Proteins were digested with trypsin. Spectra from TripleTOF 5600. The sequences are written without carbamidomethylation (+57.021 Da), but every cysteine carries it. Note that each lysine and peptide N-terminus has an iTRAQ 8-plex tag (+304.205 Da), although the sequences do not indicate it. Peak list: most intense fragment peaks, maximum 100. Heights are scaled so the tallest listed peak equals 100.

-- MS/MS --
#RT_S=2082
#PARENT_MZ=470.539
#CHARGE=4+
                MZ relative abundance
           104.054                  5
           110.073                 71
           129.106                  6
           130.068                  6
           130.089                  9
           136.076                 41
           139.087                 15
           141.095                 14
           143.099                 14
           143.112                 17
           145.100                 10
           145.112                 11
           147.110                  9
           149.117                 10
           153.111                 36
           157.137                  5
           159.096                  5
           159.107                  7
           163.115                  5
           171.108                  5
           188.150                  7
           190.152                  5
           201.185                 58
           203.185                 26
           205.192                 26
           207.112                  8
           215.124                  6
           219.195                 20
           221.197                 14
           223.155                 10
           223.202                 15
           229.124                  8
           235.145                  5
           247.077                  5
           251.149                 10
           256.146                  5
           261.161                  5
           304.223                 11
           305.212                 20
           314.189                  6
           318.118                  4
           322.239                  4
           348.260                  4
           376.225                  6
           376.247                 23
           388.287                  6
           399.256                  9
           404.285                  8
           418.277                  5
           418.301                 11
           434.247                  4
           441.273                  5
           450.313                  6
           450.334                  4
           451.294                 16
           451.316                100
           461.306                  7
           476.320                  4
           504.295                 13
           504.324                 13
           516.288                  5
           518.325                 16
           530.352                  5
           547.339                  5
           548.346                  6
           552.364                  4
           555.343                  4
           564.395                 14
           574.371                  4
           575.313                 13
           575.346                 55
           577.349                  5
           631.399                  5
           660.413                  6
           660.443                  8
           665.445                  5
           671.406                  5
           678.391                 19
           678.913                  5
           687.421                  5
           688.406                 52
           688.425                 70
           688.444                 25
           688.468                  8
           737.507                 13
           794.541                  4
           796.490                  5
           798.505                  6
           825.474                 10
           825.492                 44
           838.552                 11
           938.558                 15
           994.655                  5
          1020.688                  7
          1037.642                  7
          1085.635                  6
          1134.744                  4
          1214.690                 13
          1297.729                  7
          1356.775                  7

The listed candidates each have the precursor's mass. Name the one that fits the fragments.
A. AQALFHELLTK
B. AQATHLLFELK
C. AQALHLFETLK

It is C, AQALHLFETLK. Ion types: b and y; matched: 7 for A, 5 for B and 10 for C.

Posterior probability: 90%
Assignments: 110.073 Imm-H, 305.212 cleaved tag, 348.260 a_1, 376.247 b_1, 451.316 y_1, 476.320 a_2, 504.295 b_2, 547.339 a_3, 564.395 y_2, 575.346 b_3, 665.445 y_3, 671.406 b_4-17, 688.406 y_9^2, 688.425 b_4, 825.492 b_5, 938.558 b_6, 1085.635 b_7, 1214.690 b_8, 1297.729 b_9-18